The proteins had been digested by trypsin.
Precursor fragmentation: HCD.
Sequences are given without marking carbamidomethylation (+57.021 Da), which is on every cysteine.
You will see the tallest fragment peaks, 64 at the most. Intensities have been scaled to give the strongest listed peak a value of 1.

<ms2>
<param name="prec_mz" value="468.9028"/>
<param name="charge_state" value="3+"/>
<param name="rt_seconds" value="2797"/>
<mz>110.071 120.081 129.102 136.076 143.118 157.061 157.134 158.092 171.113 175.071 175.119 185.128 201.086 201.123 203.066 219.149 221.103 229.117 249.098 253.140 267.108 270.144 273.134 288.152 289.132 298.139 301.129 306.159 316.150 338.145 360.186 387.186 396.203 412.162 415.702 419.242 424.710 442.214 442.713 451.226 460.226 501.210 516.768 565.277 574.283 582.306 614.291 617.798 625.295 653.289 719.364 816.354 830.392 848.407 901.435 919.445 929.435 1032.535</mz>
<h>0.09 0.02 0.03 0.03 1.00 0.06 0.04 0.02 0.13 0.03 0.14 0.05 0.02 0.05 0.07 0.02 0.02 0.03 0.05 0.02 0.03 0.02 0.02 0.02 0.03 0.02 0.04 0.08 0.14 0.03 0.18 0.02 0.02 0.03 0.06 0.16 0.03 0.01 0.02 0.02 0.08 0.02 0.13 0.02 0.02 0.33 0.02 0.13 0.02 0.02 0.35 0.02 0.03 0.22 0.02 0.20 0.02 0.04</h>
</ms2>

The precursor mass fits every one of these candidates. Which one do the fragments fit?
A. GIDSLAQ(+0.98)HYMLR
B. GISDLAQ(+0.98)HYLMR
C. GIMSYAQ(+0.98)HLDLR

Choose B, GISDLAQ(+0.98)HYLMR. Match counts for b and y ions: 13 for A, 15 for B and 3 for C.

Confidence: 99%
Assigned peaks: {"175.12": "y1 +R", "306.16": "y2 +M", "419.24": "y3 +L", "582.31": "y4 +Y", "719.36": "y5 +H", "360.19": "y5²⁺", "848.41": "y6 +Q(+0.98)", "424.71": "y6²⁺", "919.45": "y7 +A", "460.23": "y7²⁺", "1032.54": "y8 +L", "516.77": "y8²⁺", "574.28": "y9²⁺ +D", "617.80": "y10²⁺ +S", "171.11": "b2 +GI", "158.09": "y1-NH3", "289.13": "y2-NH3", "565.28": "y4-NH3", "143.12": "a2", "157.13": "LA-CO internal", "175.07": "SD-CO internal", "185.13": "LA internal", "201.09": "AQ(+0.98) internal", "201.12": "IS internal", "203.07": "SD internal", "229.12": "DL internal", "267.11": "Q(+0.98)H internal", "273.13": "HY-CO internal", "298.14": "ISD-H2O internal", "301.13": "HY internal", "316.15": "ISD internal", "338.15": "AQ(+0.98)H internal", "387.19": "SDLA internal", "451.23": "LAQ(+0.98)H internal", "501.21": "AQ(+0.98)HY internal", "110.07": "imm H", "136.08": "imm Y"}